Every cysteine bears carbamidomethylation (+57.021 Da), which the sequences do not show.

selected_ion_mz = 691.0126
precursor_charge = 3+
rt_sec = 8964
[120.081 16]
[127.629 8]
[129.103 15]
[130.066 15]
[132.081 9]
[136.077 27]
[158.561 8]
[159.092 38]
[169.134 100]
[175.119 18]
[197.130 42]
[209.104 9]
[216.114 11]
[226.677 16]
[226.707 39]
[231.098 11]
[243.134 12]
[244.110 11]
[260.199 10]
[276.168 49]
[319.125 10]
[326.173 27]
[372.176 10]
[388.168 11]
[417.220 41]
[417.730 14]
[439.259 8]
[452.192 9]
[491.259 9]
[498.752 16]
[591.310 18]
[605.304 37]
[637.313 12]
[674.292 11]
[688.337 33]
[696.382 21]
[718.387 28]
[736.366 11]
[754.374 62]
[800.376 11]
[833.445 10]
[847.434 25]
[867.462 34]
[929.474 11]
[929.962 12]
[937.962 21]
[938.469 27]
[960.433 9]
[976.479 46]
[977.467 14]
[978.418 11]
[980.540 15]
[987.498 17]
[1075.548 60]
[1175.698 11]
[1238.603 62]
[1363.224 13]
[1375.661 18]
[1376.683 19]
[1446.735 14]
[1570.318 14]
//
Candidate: PVELWAHYVEELNSTQR [99%]
Mods: none
Formula: C93H139N25O29
Monoisotopic mass: 2070.0171 Da
Precursor mass error: -0.5 ppm
Cleavages seen: 13 of 16
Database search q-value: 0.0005
Protein: HEAT repeat-containing protein 1 (HEATR1, Q9H583)
Position in protein: 764-780
Protein's organism: Homo sapiens
Cleavage: one end was not made by the enzyme
Residues the ladder does not order: W5-A6, S14-Q16
Fragment ions: y1+ (175.119) | y4+ (491.259) | y5+ (605.304) | y6+ (718.387) | y7+ (847.434) | y8+ (976.479) | y9+ (1075.548) | y10+ (1238.603) | y11+ (1375.661) | y11++ (688.337) | y15++ (937.962) | y16++ (987.498) | b2+ (197.130) | b3+ (326.173) | b4+ (439.259) | b6+ (696.382) | b7+ (833.445) | b7++ (417.220) | b8++ (498.752) | a2+ (169.134) | int(AH) (209.104) | int(EL) (243.134) | int(EEL) (372.176) | Imm-Y (136.077) | Imm-W (159.092) | y15++ 13C (938.469)

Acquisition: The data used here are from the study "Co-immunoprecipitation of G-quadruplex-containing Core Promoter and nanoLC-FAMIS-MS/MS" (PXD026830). Sample origin: Homo sapiens. Sample conditions: strain: HEK293T; material: nuclear extract; extract: pull-down with biotinylated G4-containing core promoter DNA; treatment: vehicle (DMSO). Digest: trypsin. MS2 spectra: HCD, acquired on Orbitrap Exploris 480.